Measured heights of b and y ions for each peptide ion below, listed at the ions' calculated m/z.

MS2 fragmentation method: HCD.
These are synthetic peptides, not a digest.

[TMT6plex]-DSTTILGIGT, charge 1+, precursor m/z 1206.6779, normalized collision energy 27
345.197	6	b1
432.229	3	b2
533.277	8	b3
634.325	27	b4
747.409	72	b5
860.493	87	b6
917.514	69	b7
1030.598	100	b8
1087.620	29	b9

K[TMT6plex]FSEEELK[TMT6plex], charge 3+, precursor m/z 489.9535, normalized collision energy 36
245.184	3	y2(2+)
376.276	100	y1
489.360	61	y2
505.334	43	b2
592.366	19	b3
618.402	30	y3
721.408	26	b4
747.445	15	y4
850.451	11	b5
876.488	2	y5
979.493	8	b6

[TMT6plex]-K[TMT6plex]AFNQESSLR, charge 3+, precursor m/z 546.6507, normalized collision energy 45
175.119	100	y1
288.203	10	y2
294.218	15	b1(2+)
329.736	20	b2(2+)
375.235	6	y3
403.270	16	b3(2+)
460.292	30	b4(2+)
462.267	24	y4
524.321	25	b5(2+)
587.428	6	b1
588.843	17	b6(2+)
591.310	10	y5
632.359	7	b7(2+)
719.368	7	y6
732.417	4	b9(2+)
833.411	10	y7
919.577	6	b4
980.480	6	y8
1051.517	13	y9

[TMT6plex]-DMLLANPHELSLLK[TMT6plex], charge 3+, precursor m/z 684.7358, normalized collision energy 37
345.197	8	b1
376.276	44	y1
476.238	14	b2
489.360	43	y2
534.834	11	y7(2+)
561.302	32	b8(2+)
583.361	10	y8(2+)
589.322	42	b3
602.444	26	y3
625.824	50	b9(2+)
682.366	14	b10(2+)
689.476	63	y4
702.406	51	b4
725.882	8	b11(2+)
773.443	60	b5
782.424	1	b12(2+)
802.560	58	y5
887.486	100	b6
931.603	47	y6
984.539	2	b7
1068.661	9	y7
1165.714	6	y8

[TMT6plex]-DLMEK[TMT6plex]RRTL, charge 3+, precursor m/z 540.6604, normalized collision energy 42
132.102	11	y1
233.150	10	y2
345.197	100	b1
389.251	24	y3
451.809	75	y5(2+)
458.281	56	b2
538.315	22	b5(2+)
581.850	27	y7(2+)
589.322	39	b3
616.365	49	b6(2+)
638.392	60	y8(2+)
718.364	55	b4

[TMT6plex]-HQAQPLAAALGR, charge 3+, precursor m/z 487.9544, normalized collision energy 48
175.119	21	y1
184.118	18	b1(2+)
232.140	7	y2
248.147	40	b2(2+)
283.666	13	b3(2+)
345.224	5	y3
347.695	2	b4(2+)
367.229	100	b1
416.262	7	y4
487.299	11	y5
495.288	49	b2
558.336	19	y6
566.325	21	b3
671.420	7	y7
694.383	6	b4
768.473	8	y8

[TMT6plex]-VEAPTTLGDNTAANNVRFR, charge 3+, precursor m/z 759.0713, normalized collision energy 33
175.119	20	y1
239.648	1	y3(2+)
289.182	2	y4(2+)
322.187	8	y2
329.239	18	b1
346.204	3	y5(2+)
403.225	3	y6(2+)
438.744	2	y7(2+)
458.281	22	b2
474.262	4	y8(2+)
478.288	1	y3
524.786	4	y9(2+)
529.318	28	b3
581.807	100	y10(2+)
626.371	1	b4
639.321	4	y11(2+)
667.832	4	y12(2+)
724.374	3	y13(2+)
727.419	12	b5
774.898	2	y14(2+)
805.443	2	y6
828.466	17	b6
873.948	19	y16(2+)
876.480	4	y7
909.466	16	y17(2+)
941.551	6	b7
947.517	3	y8
973.988	16	y18(2+)
977.513	5	b17(2+)
998.572	3	b8
1048.565	1	y9
1051.047	8	b18(2+)
1113.599	18	b9
1162.608	3	y10
1334.656	1	y12

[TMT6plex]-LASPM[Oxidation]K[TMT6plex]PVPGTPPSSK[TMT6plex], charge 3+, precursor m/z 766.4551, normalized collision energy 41
324.200	9	y4(2+)
343.254	27	b1
372.726	19	y5(2+)
376.276	15	y1
414.291	26	b2
463.308	15	y2
501.323	31	b3
550.340	15	y3
551.838	9	b6(2+)
598.376	1	b4
600.365	2	b7(2+)
647.393	39	y4
649.899	6	b8(2+)
698.425	11	b9(2+)
726.936	1	b10(2+)
744.445	100	y5
776.977	2	y11(2+)
777.460	2	b11(2+)
845.493	7	y6
902.514	5	y7
999.567	42	y8
1098.636	2	y9
1102.669	1	b6
1195.688	6	y10

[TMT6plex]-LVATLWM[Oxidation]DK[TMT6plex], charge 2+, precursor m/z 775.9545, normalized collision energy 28
343.254	60	b1
376.276	100	y1
442.323	40	b2
513.360	40	b3
614.407	20	b4
727.492	40	b5
824.417	20	y4